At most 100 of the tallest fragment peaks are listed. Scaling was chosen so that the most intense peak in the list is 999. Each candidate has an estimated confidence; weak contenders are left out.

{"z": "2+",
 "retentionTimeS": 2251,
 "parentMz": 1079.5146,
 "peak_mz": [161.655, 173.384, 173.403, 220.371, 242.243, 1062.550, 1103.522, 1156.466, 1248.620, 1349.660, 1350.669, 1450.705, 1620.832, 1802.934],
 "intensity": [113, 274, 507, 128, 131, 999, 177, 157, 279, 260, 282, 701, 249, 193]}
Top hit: SSSEFGITTGEPGLDFAVSQ[+0.9840]K 75%
Precursor neutral mass: 2157.015 Da
Peaks accounted for: 1062.550 is y10+ | 1248.620 is y12+ | 1349.660 is y13+ | 1350.669 is y13+ iso1 | 1450.705 is y14+ | 1620.832 is y16+

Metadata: Sample species: Ferrimicrobium acidiphilum DSM 19497. Sample details: run type: fraction series; strain: DSM 19497; material: cells; fraction: basic reverse phase fraction 08. Digestion of the proteins employed trypsin. Tandem mass spectra were obtained on Orbitrap Fusion by means of HCD fragmentation.